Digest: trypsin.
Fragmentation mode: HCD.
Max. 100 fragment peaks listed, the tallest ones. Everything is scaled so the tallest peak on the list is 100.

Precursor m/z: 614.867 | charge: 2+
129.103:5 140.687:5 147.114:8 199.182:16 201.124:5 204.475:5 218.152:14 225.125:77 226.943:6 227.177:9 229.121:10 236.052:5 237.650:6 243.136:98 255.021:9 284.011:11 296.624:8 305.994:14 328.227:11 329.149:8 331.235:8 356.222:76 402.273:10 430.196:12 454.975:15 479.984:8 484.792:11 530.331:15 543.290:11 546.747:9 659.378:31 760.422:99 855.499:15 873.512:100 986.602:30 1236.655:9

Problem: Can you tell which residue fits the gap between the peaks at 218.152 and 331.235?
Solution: Between the peaks lies a gap of 113.083, matching leucine or isoleucine (L/I), for which the residue mass is 113.084.

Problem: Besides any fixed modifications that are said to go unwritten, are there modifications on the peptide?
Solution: Yes, it carries acetylation on the N-terminus.

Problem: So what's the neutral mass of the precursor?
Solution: Computed: 1227.719 Da. Method: (m/z − 1.00728) × 2.

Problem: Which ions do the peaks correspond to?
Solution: 147.114 y1; 218.152 y2; 331.235 y3; 402.273 y4; 530.331 y5; 659.378 y6; 760.422 y7; 873.512 y8; 986.602 y9; 243.136 b2; 356.222 b3; 129.103 y1-18; 201.124 y2-17; 855.499 y8-18; 484.792 y9-18^2; 225.125 b2-18; 328.227 a3; 199.182 internal IL-28; 227.177 internal IL; 329.149 internal EQA; 430.196 internal TEQA

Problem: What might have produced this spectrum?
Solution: [+42.0106]-SILLTEQALAK [99%]

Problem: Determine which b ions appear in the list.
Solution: b2 and b3.